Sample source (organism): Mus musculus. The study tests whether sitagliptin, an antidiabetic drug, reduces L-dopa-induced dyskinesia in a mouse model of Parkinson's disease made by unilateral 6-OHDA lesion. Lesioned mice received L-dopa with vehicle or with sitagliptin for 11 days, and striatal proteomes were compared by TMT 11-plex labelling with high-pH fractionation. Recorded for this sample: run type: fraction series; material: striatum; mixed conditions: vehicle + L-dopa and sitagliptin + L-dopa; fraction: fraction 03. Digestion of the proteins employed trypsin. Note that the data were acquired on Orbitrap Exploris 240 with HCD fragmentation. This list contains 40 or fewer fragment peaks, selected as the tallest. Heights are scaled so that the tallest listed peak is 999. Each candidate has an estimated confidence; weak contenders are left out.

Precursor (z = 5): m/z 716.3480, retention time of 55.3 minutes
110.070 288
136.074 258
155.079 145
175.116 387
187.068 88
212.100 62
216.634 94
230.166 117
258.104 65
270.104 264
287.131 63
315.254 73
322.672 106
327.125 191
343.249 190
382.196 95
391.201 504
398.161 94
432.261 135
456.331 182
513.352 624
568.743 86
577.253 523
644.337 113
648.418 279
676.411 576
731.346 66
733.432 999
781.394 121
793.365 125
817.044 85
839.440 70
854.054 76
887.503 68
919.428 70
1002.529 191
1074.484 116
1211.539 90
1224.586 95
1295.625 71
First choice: (+229.16)-LLGYGPGDQAGEAQHGFLLRDPC(+57.02)DHPDTRR (90%)
Modified residues: a TMT 6/10/11-plex tag on the N-terminus and carbamidomethylation on C23; Mass error: -12.5 ppm; Explained intensity: 89%; Bonds covered: 12 of 29; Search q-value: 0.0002; Organism: Mus musculus; Residues the ladder does not order: P6-G7, Q9-D21, P22-D24, P26-D27, T28-R29
Ion assignments: 733.432 b5, 513.352 b3, 676.411 b4, 577.253 y9++, 391.201 y6++, 175.116 y1, 110.070 imm(H), 648.418 a4, 270.104 int(PGD), 136.074 imm(Y), 1002.529 b8, 327.125 int(GPGD), 343.249 b1, 456.331 b2, 155.079 int(GP), 432.261 y3, 781.394 y6, 230.166 tag ion, 644.337 y5, 322.672 y5++, 382.196 y6-H2O++, 398.161 int(PGDQ), 216.634 y3++, 187.068 int(GE), 568.743 y9-NH3++, 315.254 a1, 919.428 y15-NH3++, 887.503 b7, 258.104 int(AGE), 212.100 int(GPG)